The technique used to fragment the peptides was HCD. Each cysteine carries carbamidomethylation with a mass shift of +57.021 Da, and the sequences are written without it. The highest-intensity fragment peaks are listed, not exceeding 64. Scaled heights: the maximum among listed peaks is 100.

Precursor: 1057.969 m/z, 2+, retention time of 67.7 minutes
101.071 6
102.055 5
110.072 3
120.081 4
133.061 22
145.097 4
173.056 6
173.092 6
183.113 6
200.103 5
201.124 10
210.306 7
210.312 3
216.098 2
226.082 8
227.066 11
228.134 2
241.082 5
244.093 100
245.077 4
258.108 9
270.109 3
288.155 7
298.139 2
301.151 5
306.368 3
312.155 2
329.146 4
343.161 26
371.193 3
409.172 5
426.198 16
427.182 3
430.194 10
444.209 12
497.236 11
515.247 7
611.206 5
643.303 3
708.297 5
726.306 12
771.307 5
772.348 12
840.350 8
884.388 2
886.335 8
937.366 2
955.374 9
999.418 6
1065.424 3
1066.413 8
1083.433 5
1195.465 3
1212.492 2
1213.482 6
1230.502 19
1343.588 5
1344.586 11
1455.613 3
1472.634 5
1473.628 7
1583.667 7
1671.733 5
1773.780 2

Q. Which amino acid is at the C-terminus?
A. That is alanine (A).

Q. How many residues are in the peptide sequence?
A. A total of 19 residues.

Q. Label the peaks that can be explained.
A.
mz,ion
288.155,y3
726.306,y7
840.350,y8
955.374,y9
1083.433,y10
1230.502,y11
1343.588,y12
1472.634,y13
1671.733,y15
244.093,b2
343.161,b3
444.209,b4
515.247,b5
643.303,b6
772.348,b7
173.092,y2-H2O
708.297,y7-H2O
937.366,y9-H2O
1065.424,y10-H2O
1066.413,y10-NH3
1212.492,y11-H2O
1213.482,y11-NH3
1455.613,y13-NH3
1583.667,y14-NH3
226.082,b2-H2O
227.066,b2-NH3
426.198,b4-H2O
427.182,b4-NH3
497.236,b5-H2O
216.098,a2
173.056,int(DG)
183.113,int(VT-H2O)
200.103,int(AQ)
201.124,int(VT)
228.134,int(QV)
245.077,int(ED)
258.108,int(QE)
270.109,int(DGP)
301.151,int(TAQ)
329.146,int(AQE)
371.193,int(QEI)
430.194,int(TAQE)
101.071,imm(Q)
102.055,imm(E)
110.072,imm(H)
120.081,imm(F)
1473.628,y13 isotope

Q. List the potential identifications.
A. DQVTAQEIFQDNHEDGPTA (99%)

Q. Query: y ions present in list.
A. y3, y7, y8, y9, y10, y11, y12, y13 and y15.

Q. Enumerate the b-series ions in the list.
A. b2, b3, b4, b5, b6 and b7.

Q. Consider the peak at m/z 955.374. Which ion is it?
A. m/z 955.374: y9, the last 9 residues (DNHEDGPTA), charge 1+.